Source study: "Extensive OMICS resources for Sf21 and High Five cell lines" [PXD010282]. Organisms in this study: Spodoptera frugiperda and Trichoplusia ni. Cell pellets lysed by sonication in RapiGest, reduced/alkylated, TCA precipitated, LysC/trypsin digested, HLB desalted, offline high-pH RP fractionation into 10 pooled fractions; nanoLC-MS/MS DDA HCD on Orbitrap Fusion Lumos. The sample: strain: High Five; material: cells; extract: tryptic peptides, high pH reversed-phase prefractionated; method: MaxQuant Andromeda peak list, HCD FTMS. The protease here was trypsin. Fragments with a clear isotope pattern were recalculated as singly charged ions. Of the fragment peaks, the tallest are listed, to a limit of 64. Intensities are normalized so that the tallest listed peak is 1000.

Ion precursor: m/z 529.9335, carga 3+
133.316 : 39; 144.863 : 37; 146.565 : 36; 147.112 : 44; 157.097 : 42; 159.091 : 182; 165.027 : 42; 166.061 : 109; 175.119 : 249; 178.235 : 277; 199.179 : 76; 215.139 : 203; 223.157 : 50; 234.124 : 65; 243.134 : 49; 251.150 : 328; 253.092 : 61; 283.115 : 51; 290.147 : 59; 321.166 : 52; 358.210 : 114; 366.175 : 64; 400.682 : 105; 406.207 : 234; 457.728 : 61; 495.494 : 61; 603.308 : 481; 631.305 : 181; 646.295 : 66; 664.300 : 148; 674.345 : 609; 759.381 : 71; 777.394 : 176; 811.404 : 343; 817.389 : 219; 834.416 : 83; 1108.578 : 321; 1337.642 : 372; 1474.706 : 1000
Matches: {"LHDNPSLHAALEDR": 0.99}
Modifications: none; Mass error: -0.9 ppm; Matched intensity: 73%; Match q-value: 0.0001; Species: Trichoplusia ni; Neutral mass: 1586.779 Da
Assignments:
- y1, 175.12
- y2, 290.15
- y5, 603.31
- y6, 674.35
- y7, 811.40
- y7 2+, 406.21
- y10, 1108.58
- y12, 1337.64
- y13, 1474.71
- b2, 251.15
- b3, 366.18
- b6, 664.30
- b7, 777.39
- b8 2+, 457.73
- b6-H2O, 646.30
- b7-H2O, 759.38
- a2, 223.16
- internal LE-CO, 215.14
- internal LE, 243.13
- internal HD, 253.09